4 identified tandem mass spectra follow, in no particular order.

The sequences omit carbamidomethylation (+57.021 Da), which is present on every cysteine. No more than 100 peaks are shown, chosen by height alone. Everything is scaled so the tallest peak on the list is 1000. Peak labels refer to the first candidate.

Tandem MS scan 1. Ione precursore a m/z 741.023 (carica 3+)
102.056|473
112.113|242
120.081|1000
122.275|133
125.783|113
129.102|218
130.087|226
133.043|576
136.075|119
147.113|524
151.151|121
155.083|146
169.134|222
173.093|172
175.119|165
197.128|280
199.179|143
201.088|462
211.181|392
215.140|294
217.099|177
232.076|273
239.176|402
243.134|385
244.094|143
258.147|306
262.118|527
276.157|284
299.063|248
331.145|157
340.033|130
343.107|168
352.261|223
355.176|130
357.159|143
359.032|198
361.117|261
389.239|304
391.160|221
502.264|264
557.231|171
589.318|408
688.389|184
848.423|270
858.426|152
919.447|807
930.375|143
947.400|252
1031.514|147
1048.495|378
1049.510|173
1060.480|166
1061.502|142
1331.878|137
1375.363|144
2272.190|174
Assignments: immonium E at 102.056 | immonium F at 120.081 | y1-H2O+ at 129.102 | y1-NH3+ at 130.087 | immonium C(cam) at 133.043 | y1+ at 147.113 | int. PV-CO at 169.134 | int. AE-CO at 173.093 | int. PV at 197.128 | int. AE at 201.088 | int. EL-CO at 215.140 | int. CA at 232.076 | int. EL at 243.134 | int. NE at 244.094 | y2-H2O+ at 258.147 | b2+ at 262.118 | y2+ at 276.157 | int. VCA at 331.145 | int. CAE-H2O at 343.107 | int. PVC at 357.159 | int. CAE at 361.117 | y3+ at 389.239 | b3+ at 391.160 | y5+ at 589.318 | y6+ at 688.389 | y7+ at 848.423 | y15-H2O++ at 858.426 | y8+ at 919.447 | b8-NH3+ at 930.375 | b8+ at 947.400 | y9+ at 1048.495 | b9+ at 1060.480
First choice: FNEPVCAELLEACVAELEK - confident
Chemical formula: C96H153N23O33S2 | Source protein: 6,7-dimethyl-8-ribityllumazine synthase (ribH, Q0K7T9) | Organism: Cupriavidus necator | Residues the ladder does not order: F1-N2, P4-E8, A15-E16

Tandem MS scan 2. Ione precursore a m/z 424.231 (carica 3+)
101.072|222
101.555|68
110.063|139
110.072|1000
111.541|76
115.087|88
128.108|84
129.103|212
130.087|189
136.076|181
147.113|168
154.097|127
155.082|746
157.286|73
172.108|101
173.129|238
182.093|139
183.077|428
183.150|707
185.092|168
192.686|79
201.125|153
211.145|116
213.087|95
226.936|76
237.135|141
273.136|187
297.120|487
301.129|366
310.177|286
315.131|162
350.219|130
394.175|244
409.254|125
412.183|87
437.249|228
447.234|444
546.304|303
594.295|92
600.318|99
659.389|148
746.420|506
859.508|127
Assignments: a1+ at 101.072 | immonium H at 110.072 | y1-H2O+ at 129.103 | y1-NH3+ at 130.087 | immonium Y at 136.076 | y1+ at 147.113 | a2+ at 172.108 | int. LS-CO at 173.129 | b2-H2O+ at 182.093 | b2-NH3+ at 183.077 | int. PL-CO at 183.150 | int. DP-CO at 185.092 | int. LS at 201.125 | int. PL at 211.145 | int. DP at 213.087 | int. VH at 237.135 | int. HY-CO at 273.136 | b3-H2O+ at 297.120 | int. HY at 301.129 | y2+ at 310.177 | b3+ at 315.131 | int. LVH at 350.219 | b4-H2O+ at 394.175 | b4+ at 412.183 | int. SLVH at 437.249 | y3+ at 447.234 | y4+ at 546.304 | b6-H2O+ at 594.295 | y5+ at 659.389 | y6+ at 746.420 | y7+ at 859.508
First choice: QADPLSLVHYK - confident
Chemical formula: C58H91N15O17 | Source protein: Large ribosomal subunit protein uL4 (rplD, Q0K620) | Organism: Cupriavidus necator | Residues the ladder does not order: Q1-D3

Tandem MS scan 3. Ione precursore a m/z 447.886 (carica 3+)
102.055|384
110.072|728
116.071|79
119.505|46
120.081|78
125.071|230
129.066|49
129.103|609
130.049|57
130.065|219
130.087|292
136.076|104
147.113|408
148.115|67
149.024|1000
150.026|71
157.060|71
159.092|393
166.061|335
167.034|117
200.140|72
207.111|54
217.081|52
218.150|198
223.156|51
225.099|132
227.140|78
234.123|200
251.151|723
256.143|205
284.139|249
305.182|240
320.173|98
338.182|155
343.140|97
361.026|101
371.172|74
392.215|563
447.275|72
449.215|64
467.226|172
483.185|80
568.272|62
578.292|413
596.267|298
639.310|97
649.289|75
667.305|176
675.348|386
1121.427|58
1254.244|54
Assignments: immonium E at 102.055 | immonium H at 110.072 | y1-H2O+ at 129.103 | y1-NH3+ at 130.087 | y1+ at 147.113 | y1+ isotope at 148.115 | immonium W at 159.092 | y2-H2O+ at 200.140 | int. SE at 217.081 | y2+ at 218.150 | a2+ at 223.156 | int. HS at 225.099 | b2+ at 251.151 | int. PW-CO at 256.143 | int. PW at 284.139 | y3+ at 305.182 | b3-H2O+ at 320.173 | b3+ at 338.182 | int. PWS at 371.172 | y4+ at 392.215 | b4+ at 467.226 | int. HSEE at 483.185 | a5+ at 568.272 | y5+ at 578.292 | b5+ at 596.267 | a6+ at 639.310 | b6-H2O+ at 649.289 | b6+ at 667.305 | y6+ at 675.348
First choice: IHSEEAPWSSAK - confident
Chemical formula: C59H88N16O20 | Source protein: Glutamine synthetase (glnA1, Q0K990) | Organism: Cupriavidus necator | Residues the ladder does not order: I1-H2

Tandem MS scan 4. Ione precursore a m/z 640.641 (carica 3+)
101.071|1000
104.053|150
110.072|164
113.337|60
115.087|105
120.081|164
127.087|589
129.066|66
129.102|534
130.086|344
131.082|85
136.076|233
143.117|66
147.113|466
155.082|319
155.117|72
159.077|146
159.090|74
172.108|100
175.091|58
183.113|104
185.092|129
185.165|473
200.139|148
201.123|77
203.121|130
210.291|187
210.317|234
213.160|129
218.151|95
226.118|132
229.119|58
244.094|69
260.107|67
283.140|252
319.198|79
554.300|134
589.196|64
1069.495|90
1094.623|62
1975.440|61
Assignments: immonium Q at 101.071 | immonium M at 104.053 | a2+ at 127.087 | y1-H2O+ at 129.102 | y1-NH3+ at 130.086 | immonium Y at 136.076 | y1+ at 147.113 | b2+ at 155.082 | immonium W at 159.090 | y2-H2O+ at 200.139 | y2-NH3+ at 201.123 | y2+ at 218.151 | int. MAG at 260.107 | b3+ at 283.140 | y3+ at 319.198
First choice: GPQVMAGYWNRPDETAK - fairly confident
Chemical formula: C84H126N24O26S | Source protein: Long-chain-fatty-acid--CoA ligase (fadD3, Q0K6K9) | Organism: Cupriavidus necator | Residues the ladder does not order: G1-P2, V4-E14

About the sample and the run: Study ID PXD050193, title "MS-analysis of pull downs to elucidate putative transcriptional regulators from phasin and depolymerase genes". Biological source: Cupriavidus necator H16. The sample was digested using trypsin. The peptides were measured on Q Exactive HF. The software merged each recognised isotope cluster into one peak at charge 1.